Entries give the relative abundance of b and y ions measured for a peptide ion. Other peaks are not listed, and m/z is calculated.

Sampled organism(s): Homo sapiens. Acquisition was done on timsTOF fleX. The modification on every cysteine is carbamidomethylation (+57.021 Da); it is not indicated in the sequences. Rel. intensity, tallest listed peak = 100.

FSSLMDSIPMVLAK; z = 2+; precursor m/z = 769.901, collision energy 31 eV
322.140 38 b(3)
331.234 36 y(3)
430.302 62 y(4)
435.224 69 b(4)
561.343 30 y(5)
566.264 47 b(5)
658.396 100 y(6)
681.291 36 b(6)
768.323 20 b(7)
771.480 52 y(7)
858.512 37 y(8)
881.407 35 b(8)
973.539 96 y(9)
1104.579 49 y(10)
1208.569 6 b(11)
1217.663 15 y(11)
1304.695 21 y(12)
1321.653 25 b(12)
1392.690 24 b(13)

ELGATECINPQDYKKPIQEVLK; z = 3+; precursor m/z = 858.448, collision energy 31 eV
472.240 73 b(5)
623.382 100 y(10)++
680.895 100 y(11)++
793.451 62 y(13)++
850.473 73 y(14)++
874.398 34 b(8)
907.015 87 y(15)++
954.598 12 y(8)
987.030 73 y(16)++
1051.551 97 y(17)++
1085.493 29 b(10)
1102.075 69 y(18)++
1166.104 75 y(20)++
1213.552 9 b(11)

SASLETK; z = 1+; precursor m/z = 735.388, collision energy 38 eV
246.108 9 b(3)
248.160 90 y(2)
359.193 76 b(4)
377.203 100 y(3)
488.235 72 b(5)
490.287 81 y(4)
577.319 29 y(5)
589.283 52 b(6)

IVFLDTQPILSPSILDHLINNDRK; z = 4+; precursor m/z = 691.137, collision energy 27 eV
588.339 56 b(5)
675.878 71 y(11)++
689.387 18 b(6)
767.920 100 y(13)++
811.436 50 y(14)++
817.445 39 b(7)
867.979 69 y(15)++
973.047 71 y(17)++
1027.582 35 b(9)
1037.076 8 y(18)++
1145.114 44 y(20)++